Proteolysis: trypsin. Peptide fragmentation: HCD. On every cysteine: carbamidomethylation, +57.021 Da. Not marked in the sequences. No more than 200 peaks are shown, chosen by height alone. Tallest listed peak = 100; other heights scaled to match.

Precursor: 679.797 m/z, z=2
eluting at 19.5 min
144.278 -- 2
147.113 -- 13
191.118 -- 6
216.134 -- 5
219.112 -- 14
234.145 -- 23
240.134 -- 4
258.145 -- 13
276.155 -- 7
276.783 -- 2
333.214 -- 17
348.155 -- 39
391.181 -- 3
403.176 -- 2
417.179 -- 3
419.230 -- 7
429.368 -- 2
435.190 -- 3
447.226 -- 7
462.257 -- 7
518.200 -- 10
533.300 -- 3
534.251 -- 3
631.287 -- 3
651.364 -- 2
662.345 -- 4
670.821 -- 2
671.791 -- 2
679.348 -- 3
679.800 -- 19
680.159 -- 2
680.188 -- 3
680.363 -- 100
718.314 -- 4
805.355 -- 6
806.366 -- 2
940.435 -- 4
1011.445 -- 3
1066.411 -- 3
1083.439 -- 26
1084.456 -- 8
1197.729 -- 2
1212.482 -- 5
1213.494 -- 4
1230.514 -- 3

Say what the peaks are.
147.113,y1
276.155,y2
391.181,y3
403.176,b3
518.200,b4
631.287,b5
718.314,b6
805.355,b7
1083.439,b9
1212.482,b10
258.145,y2-18
1066.411,b9-17
679.800,prec^2
1213.494,b10 isotope

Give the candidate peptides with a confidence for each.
{"RMDDISSYDEK": "99%"}

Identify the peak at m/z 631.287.
The peak at m/z 631.287 is assigned to b5, which represents the first 5 residues (RMDDI), charge 1+.

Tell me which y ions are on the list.
y1, y2 and y3.

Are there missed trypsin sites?
missed=1; after R1.

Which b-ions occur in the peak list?
b3, b4, b5, b6, b7, b9 and b10.